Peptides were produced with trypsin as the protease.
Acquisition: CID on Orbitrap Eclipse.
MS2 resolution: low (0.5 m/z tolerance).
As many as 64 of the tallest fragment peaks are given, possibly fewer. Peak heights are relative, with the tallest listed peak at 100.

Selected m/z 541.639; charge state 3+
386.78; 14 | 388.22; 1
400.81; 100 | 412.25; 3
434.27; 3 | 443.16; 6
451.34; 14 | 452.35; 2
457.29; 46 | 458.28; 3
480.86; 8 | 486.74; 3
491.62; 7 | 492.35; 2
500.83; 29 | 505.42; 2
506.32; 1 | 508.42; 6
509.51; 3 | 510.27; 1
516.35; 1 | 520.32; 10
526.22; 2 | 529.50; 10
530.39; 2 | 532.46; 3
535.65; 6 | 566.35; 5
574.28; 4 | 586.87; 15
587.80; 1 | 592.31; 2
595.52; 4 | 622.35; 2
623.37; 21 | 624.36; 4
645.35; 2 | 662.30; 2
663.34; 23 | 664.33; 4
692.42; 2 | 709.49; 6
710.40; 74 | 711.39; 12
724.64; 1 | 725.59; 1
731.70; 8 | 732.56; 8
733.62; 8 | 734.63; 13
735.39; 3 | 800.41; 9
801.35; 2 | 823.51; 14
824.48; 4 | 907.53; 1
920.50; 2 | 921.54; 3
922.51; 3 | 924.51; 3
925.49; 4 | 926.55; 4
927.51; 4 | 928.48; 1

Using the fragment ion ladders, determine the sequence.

Neutral mass 1621.895 Da (precursor m/z 541.639, 3+).

y series, C-terminal residue first, counted from water plus a proton (19.018):
y1 451.34: +432.32 = K(+304.21)
y2 566.35: +115.01 = D
y3 623.37: +57.02 = G
y4 710.40: +87.03 = S
y5 823.51: +113.11 = L/I
Last y -> MH+ (whole peptide): 799.39 = a stretch of undetermined residues

The b ladder begins at 1.007 (a proton) and is read from the N-terminus:
b ion 592.31: +591.30 = maybe M + R, or T + W, after taking off the terminal +304.21; order not shown
b ion 663.34: +71.03 = A
b ion 800.41: +137.07 = H

That gives [591.30 Da]AHLSGDK(+304.21); these steps do not settle the rest. L = Leu or Ile.

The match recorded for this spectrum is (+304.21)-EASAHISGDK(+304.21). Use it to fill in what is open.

591.30 Da is (+304.21)-EAS, whose residues add up to 591.319.
Its calculated mass is 1621.892 Da, and the precursor gives 1621.895.

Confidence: near certain
Explained peaks: {"b5++": 400.81, "y4": 710.40, "b6++": 457.29, "b7++": 500.83, "b4": 663.34, "y3": 623.37, "y5": 823.51, "y1": 451.34, "y4 iso1": 711.39, "b8-H2O++": 520.32, "b8++": 529.50, "b5": 800.41, "y6++": 480.86, "y2": 566.35, "b4 iso1": 664.33, "b3-H2O": 574.28, "y9++": 595.52, "y5 iso1": 824.48, "y3 iso1": 624.36, "y5++": 412.25, "y4-H2O": 692.42, "b4-H2O": 645.35, "b5 iso1": 801.35, "b3": 592.31, "y1 iso1": 452.35}